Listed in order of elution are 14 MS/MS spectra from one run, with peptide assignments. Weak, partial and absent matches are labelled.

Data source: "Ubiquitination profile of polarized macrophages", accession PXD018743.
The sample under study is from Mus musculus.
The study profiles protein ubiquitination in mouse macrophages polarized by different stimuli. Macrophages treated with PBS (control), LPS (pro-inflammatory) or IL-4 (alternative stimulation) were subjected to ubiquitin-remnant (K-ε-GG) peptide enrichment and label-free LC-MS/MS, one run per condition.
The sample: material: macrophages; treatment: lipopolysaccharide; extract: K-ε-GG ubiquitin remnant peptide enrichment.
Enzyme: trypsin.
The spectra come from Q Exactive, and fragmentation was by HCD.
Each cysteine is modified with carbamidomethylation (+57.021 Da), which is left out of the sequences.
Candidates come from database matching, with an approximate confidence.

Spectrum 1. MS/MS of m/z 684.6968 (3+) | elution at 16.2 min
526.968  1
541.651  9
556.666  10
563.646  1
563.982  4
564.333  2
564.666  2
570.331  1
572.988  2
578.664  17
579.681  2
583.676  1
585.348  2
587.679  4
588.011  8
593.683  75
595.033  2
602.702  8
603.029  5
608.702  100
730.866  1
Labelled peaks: no assignments
Top hit: no peptide assigned

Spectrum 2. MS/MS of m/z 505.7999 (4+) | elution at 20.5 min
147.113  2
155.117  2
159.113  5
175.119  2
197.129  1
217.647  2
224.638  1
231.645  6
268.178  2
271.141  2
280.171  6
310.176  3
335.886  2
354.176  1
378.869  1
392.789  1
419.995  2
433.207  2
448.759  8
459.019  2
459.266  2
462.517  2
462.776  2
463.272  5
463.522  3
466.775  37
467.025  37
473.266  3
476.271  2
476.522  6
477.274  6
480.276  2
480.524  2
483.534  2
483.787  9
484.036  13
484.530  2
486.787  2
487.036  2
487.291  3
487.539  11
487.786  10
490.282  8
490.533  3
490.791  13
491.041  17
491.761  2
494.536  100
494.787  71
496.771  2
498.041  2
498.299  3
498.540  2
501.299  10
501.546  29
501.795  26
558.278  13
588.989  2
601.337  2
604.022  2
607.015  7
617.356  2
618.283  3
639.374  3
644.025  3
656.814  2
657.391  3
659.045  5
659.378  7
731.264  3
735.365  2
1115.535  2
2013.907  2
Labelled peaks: no assignments
Top hit: unassigned

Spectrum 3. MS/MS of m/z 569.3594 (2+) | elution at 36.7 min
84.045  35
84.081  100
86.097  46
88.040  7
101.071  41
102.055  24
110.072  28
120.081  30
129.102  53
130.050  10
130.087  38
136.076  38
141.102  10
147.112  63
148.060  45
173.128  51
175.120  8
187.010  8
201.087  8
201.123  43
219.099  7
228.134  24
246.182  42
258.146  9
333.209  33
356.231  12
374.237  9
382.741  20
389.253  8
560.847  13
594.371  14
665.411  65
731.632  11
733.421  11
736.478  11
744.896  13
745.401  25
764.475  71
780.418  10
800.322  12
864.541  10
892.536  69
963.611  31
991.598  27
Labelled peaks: no assignments
Top hit: unidentified

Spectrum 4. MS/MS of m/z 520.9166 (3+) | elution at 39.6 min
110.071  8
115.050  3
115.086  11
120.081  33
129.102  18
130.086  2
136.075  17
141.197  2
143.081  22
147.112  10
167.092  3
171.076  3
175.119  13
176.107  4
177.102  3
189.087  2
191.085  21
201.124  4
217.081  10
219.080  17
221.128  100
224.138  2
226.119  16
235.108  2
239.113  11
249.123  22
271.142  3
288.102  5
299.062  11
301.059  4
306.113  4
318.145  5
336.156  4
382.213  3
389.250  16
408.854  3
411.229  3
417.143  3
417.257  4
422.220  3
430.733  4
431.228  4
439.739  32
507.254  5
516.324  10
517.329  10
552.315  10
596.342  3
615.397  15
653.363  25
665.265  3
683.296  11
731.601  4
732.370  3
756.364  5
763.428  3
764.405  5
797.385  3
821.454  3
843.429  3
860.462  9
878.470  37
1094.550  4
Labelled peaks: no assignments
Top hit: no peptide assigned

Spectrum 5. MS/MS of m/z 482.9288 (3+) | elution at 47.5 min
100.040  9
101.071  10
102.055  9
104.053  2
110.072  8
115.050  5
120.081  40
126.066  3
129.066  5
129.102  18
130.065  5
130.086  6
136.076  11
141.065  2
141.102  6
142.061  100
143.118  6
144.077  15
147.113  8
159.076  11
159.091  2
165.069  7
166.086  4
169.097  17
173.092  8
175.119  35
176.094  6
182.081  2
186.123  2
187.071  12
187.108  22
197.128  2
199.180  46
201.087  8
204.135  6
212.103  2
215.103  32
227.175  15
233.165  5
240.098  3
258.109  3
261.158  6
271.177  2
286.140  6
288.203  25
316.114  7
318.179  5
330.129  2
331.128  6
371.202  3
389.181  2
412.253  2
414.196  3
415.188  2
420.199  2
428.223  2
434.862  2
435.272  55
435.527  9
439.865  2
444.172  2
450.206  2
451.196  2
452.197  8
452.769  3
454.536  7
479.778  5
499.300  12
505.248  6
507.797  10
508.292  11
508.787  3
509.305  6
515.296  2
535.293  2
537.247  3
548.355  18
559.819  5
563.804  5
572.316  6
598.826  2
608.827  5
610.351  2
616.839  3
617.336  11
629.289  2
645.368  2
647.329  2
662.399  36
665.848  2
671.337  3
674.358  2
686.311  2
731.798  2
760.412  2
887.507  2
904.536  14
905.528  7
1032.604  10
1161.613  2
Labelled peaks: no assignments
Top hit: no confident match

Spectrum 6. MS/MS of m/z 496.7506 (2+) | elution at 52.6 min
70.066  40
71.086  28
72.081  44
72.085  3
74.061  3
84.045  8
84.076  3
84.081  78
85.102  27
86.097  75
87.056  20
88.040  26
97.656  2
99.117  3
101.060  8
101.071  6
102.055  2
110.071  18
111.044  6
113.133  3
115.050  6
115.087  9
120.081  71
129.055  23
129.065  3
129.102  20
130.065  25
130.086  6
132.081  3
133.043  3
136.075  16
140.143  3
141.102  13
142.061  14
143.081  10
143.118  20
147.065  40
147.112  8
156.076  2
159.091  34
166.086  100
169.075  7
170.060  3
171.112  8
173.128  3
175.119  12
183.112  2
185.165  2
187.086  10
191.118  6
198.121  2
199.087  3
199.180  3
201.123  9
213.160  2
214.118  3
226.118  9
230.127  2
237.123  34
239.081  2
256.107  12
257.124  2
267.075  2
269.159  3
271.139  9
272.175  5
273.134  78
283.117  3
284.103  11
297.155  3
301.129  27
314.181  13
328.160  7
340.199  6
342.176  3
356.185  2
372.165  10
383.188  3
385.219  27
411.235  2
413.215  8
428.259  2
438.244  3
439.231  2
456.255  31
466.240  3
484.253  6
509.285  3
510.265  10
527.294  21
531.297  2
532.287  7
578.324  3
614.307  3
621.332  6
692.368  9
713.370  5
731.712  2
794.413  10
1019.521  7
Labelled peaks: no assignments
Top hit: no reliable match

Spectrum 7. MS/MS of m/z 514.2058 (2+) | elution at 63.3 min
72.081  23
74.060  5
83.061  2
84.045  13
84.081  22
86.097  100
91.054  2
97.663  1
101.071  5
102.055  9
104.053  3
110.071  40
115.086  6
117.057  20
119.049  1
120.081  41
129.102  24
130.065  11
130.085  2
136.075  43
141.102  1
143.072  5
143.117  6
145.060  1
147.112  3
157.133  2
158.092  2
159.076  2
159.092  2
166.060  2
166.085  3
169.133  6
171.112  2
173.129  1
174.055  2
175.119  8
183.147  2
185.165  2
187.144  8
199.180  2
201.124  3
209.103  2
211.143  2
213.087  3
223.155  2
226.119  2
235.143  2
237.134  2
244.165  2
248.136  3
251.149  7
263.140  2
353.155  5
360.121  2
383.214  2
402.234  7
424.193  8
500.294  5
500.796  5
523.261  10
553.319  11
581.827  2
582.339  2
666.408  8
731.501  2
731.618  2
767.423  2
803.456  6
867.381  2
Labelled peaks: no assignments
Top hit: none found

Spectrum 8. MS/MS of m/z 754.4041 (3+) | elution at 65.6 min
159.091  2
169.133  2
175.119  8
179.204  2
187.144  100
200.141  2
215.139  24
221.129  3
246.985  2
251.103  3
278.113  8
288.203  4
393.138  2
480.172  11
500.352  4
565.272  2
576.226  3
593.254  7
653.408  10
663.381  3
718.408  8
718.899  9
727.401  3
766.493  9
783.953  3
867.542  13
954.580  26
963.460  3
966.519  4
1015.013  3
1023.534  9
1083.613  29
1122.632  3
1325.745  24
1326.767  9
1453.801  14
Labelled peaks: no assignments
Top hit: unknown

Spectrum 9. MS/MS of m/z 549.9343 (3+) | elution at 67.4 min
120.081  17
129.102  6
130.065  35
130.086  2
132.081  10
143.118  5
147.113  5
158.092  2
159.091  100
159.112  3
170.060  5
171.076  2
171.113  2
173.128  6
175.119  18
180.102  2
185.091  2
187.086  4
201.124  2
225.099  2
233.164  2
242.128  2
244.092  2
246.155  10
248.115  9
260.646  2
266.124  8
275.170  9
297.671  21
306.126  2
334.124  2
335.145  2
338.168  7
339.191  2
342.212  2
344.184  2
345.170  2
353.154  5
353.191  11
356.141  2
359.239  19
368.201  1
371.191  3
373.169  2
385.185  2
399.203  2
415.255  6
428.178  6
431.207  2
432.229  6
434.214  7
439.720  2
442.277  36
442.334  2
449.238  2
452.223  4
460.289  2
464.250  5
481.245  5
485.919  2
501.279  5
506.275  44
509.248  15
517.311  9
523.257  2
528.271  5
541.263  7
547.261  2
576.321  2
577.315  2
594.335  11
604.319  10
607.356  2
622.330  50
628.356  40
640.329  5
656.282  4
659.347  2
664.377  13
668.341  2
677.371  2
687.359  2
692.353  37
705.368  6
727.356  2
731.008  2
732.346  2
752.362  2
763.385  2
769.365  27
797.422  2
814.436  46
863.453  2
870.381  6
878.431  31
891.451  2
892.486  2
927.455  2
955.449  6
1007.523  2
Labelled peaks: no assignments
Top hit: unidentified

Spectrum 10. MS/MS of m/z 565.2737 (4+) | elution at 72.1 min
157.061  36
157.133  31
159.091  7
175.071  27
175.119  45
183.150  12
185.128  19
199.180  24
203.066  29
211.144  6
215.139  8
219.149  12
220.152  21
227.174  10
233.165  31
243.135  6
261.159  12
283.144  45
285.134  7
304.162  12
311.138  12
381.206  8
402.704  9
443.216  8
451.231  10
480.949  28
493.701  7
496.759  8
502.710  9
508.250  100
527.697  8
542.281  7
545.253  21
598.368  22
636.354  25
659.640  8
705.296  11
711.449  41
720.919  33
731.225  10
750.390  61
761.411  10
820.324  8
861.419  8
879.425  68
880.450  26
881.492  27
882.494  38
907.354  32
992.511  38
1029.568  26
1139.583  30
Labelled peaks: no assignments
Top hit: unassigned

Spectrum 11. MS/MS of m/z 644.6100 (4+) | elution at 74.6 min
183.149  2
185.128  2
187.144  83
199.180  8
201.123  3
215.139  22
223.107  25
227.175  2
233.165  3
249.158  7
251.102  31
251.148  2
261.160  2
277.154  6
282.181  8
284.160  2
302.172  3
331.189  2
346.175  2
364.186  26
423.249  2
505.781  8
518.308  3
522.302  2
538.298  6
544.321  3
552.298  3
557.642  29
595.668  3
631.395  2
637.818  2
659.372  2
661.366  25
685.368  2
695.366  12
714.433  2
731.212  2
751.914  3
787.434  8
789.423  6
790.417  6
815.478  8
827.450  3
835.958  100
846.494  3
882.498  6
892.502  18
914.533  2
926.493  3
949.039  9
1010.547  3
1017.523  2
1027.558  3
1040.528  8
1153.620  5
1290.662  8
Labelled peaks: no assignments
Top hit: no reliable match

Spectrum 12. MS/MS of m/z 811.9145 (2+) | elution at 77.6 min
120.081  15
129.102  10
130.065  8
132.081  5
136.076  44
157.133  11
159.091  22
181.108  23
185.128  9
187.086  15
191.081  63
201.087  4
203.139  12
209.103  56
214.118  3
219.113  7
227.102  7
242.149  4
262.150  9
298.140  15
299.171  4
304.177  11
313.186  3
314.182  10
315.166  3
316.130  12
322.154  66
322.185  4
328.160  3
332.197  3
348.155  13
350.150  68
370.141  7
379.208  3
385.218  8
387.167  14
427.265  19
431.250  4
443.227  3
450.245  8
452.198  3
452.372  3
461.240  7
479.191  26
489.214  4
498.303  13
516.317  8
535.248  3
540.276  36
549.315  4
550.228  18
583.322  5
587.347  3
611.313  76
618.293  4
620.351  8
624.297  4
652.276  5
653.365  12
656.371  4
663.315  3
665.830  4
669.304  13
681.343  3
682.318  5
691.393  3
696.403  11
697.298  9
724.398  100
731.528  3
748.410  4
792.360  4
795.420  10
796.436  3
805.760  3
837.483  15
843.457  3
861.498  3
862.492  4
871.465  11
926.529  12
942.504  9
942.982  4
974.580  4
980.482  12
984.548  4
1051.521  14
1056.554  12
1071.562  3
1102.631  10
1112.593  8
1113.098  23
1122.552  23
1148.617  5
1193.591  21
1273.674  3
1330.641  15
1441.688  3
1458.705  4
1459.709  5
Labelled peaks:
  203.139 y2 +IA
  516.317 y4 +K(gg)A
  587.347 y5 +A
  926.529 y8 +LPE
  1273.674 y11 +EAF
  350.150 b2 +YW
  479.191 b3 +E
  550.228 b4 +A
  697.298 b5 +F
  185.128 y2-H2O
  498.303 y4-H2O
  322.154 a2
  669.304 a5
  298.140 int(PEA)
  332.197 int(AFL)
  348.155 int(EAF)
  385.218 int(AK(gg)A)
  387.167 int(WEA)
  427.265 int(K(gg)AI)
  443.227 int(EAK(gg))
  461.240 int(EAFL)
  540.276 int(PEAK(gg))
  611.313 int(PEAK(gg)A)
  724.398 int(PEAK(gg)AI)
  120.081 immonium F
  136.076 immonium Y
  159.091 immonium W
Top hit: YWEAFLPEAK(gg)AIA
Reliability: likely
Likely also present: HALGAVAQLLQHAAAGQIFSGESR, 3+, precursor 811.43. Ions: b2 209.103, y2 262.150, b3 322.185, b4 379.208, b5 450.245, y5 535.248, b6 549.315, b7 620.351, y6 682.318, b8 748.410, b9 861.498, b10 974.580, y9 980.482, y10 1051.521, b11 1102.631, y11 1122.552, y12 1193.591, y13 1330.641, y14 1458.705

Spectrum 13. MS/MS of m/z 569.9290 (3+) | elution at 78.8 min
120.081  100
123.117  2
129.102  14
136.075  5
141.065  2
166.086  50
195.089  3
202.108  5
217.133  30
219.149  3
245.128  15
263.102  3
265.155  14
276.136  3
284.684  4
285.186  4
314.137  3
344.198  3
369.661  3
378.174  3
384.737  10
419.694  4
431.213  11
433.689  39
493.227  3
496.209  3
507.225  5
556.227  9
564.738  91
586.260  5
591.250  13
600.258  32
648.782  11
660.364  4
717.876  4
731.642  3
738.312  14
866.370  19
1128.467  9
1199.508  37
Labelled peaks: no assignments
Top hit: not identified

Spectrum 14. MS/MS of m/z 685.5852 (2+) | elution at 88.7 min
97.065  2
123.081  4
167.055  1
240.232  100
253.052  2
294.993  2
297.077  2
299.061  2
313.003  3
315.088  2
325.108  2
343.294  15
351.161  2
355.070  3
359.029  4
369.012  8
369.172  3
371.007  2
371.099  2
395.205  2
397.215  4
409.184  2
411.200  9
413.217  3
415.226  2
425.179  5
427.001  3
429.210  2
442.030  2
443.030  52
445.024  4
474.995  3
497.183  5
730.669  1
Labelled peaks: no assignments
Top hit: unknown